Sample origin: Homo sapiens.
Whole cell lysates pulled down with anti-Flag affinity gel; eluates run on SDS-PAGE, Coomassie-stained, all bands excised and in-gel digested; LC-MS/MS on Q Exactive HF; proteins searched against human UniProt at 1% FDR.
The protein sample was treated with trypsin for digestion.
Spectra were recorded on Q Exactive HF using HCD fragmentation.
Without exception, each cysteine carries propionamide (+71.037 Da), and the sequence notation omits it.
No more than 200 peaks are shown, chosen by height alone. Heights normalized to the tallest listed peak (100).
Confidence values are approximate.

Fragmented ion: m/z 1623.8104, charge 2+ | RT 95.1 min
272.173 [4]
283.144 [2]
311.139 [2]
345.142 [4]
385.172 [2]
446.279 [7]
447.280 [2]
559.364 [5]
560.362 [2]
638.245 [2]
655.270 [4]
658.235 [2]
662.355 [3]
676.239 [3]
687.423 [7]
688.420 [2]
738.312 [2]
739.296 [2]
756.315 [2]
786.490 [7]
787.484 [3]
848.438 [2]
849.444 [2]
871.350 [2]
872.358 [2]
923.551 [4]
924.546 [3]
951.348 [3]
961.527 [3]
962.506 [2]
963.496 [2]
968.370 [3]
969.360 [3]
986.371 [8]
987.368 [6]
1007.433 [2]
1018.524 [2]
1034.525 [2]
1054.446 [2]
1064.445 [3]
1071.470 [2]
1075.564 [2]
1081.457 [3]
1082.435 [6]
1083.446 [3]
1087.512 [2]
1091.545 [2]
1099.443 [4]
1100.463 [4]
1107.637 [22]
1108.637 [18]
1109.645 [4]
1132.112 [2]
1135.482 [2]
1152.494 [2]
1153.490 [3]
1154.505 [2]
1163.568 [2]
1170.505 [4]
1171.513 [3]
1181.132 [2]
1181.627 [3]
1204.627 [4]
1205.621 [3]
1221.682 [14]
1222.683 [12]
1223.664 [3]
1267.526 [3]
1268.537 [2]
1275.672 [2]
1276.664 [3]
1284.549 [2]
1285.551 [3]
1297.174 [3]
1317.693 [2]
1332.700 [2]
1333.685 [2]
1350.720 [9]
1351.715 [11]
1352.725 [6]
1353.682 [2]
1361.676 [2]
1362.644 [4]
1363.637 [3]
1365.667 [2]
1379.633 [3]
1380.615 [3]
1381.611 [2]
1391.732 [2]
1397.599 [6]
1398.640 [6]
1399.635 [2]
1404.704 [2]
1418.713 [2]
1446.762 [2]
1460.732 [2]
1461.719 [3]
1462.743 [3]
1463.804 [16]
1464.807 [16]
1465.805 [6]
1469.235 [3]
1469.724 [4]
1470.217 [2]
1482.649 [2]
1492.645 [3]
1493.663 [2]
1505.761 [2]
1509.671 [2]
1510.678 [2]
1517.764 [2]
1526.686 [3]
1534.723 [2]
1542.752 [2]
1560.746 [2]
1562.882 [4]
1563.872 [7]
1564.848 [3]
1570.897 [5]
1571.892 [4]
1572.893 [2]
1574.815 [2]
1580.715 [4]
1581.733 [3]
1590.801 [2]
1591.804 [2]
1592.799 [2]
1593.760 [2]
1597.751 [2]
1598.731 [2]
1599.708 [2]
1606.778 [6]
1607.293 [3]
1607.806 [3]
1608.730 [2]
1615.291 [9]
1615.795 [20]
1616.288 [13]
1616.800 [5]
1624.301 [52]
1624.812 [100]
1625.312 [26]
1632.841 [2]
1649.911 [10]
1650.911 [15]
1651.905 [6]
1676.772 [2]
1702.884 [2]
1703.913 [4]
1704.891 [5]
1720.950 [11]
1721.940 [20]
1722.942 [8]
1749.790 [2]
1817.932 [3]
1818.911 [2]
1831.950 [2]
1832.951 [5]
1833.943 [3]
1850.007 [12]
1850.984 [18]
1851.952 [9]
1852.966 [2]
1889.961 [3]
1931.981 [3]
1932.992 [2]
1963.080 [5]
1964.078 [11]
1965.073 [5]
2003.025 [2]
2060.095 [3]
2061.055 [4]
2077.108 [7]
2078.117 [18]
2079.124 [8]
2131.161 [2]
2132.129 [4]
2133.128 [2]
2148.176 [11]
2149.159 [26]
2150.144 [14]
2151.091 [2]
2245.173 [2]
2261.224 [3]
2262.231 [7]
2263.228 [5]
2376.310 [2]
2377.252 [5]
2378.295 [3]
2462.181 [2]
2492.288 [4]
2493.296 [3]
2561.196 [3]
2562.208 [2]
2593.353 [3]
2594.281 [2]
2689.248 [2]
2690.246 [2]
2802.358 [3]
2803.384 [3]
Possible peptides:
1. YFTNETDDIANLEASVLENPSHVQLWLK: secure, 99%
Molecular formula: C146H220N36O48 | Precursor error: +5.6 ppm | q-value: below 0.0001
What each peak is:
446.279 → y3
559.364 → y4
687.423 → y5
786.490 → y6
923.551 → y7
1107.637 → y9
1221.682 → y10
1350.720 → y11
1463.804 → y12
1562.882 → y13
1649.911 → y14
1720.950 → y15
1850.007 → y16
1963.080 → y17
2077.108 → y18
2148.176 → y19
2261.224 → y20
2376.310 → y21
311.139 → b2
655.270 → b5
756.315 → b6
871.350 → b7
986.371 → b8
1099.443 → b9
1170.505 → b10
1284.549 → b11
1526.686 → b13
1332.700 → y11-H2O
1333.685 → y11-NH3
1446.762 → y12-NH3
1703.913 → y15-NH3
1831.950 → y16-H2O
1832.951 → y16-NH3
2060.095 → y18-NH3
2131.161 → y19-NH3
638.245 → b5-NH3
738.312 → b6-H2O
739.296 → b6-NH3
968.370 → b8-H2O
969.360 → b8-NH3
1081.457 → b9-H2O
1082.435 → b9-NH3
1152.494 → b10-H2O
1153.490 → b10-NH3
1267.526 → b11-NH3
1379.633 → b12-H2O
1380.615 → b12-NH3
1509.671 → b13-NH3
283.144 → a2
1071.470 → a9
1615.291 → precursor-NH3++
345.142 → internal TNE
447.280 → y3 iso1
688.420 → y5 iso1
872.358 → b7 iso1
924.546 → y7 iso1
987.368 → b8 iso1
1083.446 → b9-NH3 iso1
1108.637 → y9 iso1
1109.645 → y9 iso2
1171.513 → b10 iso1
1222.683 → y10 iso1
1268.537 → b11-NH3 iso1
1285.551 → b11 iso1
1351.715 → y11 iso1
1352.725 → y11 iso2
1381.611 → b12-NH3 iso1
1464.807 → y12 iso1
1465.805 → y12 iso2
1510.678 → b13-NH3 iso1
1563.872 → y13 iso1
1615.795 → precursor-NH3++ iso1
1616.288 → precursor-NH3++ iso2
1616.800 → precursor-NH3++ iso3
1650.911 → y14 iso1
1651.905 → y14 iso2
1721.940 → y15 iso1
1722.942 → y15 iso2
1833.943 → y16-NH3 iso1
1964.078 → y17 iso1
1965.073 → y17 iso2
2078.117 → y18 iso1
2079.124 → y18 iso2
2262.231 → y20 iso1
2263.228 → y20 iso2